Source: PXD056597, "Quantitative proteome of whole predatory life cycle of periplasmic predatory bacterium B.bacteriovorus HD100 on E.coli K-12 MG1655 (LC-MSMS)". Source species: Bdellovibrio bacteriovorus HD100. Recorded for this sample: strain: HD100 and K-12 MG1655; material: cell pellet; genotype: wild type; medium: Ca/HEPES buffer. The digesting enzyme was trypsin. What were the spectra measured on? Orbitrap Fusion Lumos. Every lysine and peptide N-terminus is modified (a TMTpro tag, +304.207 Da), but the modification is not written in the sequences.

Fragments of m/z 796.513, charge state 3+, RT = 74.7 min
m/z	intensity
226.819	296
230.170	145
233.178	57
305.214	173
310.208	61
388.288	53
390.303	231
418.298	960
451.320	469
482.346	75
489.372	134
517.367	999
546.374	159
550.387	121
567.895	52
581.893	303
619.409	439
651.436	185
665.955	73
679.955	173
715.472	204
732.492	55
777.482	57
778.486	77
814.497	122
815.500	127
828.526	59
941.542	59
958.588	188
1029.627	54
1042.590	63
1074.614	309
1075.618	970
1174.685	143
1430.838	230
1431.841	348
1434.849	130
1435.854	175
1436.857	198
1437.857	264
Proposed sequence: IKLQAPVAPELPAK
Posterior probability: 99%
Modified residues: only the fixed ones
Formula: C93[13C]21H194N20[15N]6O27
Calculated mass: 2386.5133 Da
Bond coverage: 9 of 13
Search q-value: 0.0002
Order taken from the database: K2-L3, P6-V7, P9-E10, P12-A13
Matched peaks: {"305.21": "cleaved tag", "310.21": "y3++", "390.30": "a1", "418.30": "b1", "451.32": "y1", "482.35": "b3++", "546.37": "b4++", "581.89": "b5++", "619.41": "y3", "679.96": "b7++", "715.47": "b8++", "732.49": "y4", "828.53": "b10++", "958.59": "y6", "1029.63": "y7"}
Another precursor seems to contribute: LVPYYTVK (2+), giving b2 517.37, y2 550.39, y3 651.44, b4 777.48, y4 814.50, y6 1074.61